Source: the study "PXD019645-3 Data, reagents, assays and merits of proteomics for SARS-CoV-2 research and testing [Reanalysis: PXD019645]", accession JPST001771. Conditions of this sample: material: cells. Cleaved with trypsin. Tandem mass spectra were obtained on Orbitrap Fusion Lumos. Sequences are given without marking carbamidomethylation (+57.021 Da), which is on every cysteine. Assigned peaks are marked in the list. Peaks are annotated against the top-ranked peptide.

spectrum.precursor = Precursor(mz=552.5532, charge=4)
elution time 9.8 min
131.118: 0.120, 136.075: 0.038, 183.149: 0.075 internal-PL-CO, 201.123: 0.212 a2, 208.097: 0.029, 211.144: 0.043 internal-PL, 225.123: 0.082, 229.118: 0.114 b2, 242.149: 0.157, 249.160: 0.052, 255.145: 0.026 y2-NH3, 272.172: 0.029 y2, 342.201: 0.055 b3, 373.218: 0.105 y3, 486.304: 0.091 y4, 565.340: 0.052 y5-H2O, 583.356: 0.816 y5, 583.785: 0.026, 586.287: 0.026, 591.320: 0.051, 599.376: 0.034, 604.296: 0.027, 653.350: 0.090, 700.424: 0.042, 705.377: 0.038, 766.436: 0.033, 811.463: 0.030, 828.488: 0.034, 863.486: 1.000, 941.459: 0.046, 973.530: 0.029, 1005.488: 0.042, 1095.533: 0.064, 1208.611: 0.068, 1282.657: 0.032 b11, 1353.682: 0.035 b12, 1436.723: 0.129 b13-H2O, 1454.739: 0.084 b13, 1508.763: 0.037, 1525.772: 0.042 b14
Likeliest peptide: DLLAEQQPHHLATAVPLTPR (prob. 0.99)
Modified residues: none | Molecular formula: C98H159N29O29 | Precursor error: -1.0 ppm | Cleavages seen: 10 of 19 | Residues the ladder does not order: D1-L2, A4-L11, P19-R20